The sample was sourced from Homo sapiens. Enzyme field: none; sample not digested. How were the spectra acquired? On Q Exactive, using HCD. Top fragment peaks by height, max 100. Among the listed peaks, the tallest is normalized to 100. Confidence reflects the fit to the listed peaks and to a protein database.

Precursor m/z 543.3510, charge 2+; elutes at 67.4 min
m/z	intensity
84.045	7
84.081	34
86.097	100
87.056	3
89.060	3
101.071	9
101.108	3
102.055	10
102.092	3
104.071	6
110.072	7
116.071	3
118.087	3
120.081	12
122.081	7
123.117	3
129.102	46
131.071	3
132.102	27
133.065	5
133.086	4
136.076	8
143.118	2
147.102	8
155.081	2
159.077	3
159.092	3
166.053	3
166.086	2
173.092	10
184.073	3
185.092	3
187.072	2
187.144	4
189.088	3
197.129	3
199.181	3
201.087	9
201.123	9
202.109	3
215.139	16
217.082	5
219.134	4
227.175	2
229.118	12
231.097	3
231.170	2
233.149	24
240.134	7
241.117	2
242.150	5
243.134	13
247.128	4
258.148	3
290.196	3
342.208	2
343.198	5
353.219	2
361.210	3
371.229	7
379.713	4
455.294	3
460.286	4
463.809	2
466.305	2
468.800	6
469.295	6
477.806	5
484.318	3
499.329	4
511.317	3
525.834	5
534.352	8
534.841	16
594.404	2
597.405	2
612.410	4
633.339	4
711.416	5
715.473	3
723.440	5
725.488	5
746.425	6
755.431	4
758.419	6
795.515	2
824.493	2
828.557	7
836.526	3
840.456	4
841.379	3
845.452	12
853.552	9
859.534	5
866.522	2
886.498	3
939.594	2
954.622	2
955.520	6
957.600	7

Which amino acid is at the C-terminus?
Leucine or isoleucine, written L/I.

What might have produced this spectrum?
KELKLLQTI, 99%

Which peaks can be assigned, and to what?
132.102  y1
233.149  y2
361.210  y3
715.473  y6
828.557  y7
957.600  y8
258.148  b2
371.229  b3
499.329  b4
612.410  b5
725.488  b6
853.552  b7
477.806  b8^2
215.139  y2-H2O
343.198  y3-H2O
939.594  y8-H2O
240.134  b2-H2O
241.117  b2-NH3
353.219  b3-H2O
594.404  b5-H2O
836.526  b7-NH3
468.800  b8-H2O^2
469.295  b8-NH3^2
101.108  a1
534.352  p-H2O^2
534.841  p-NH3^2
199.181  LL-CO internal
227.175  LL internal
242.150  LQ internal
243.134  EL internal
484.318  ELKL internal
84.045  E-H2O immonium
84.081  K-NH3 immonium
86.097  L/I immonium
101.071  Q immonium
102.055  E immonium

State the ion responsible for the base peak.
That's L/I immonium at m/z 86.097, in other words the immonium ion of leucine or isoleucine.

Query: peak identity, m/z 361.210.
m/z 361.210 is due to y3, that is, the last 3 residues (QTI), charge 1+.

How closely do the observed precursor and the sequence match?
Compared with the calculated m/z (543.3501), the error amounts to +1.7 ppm.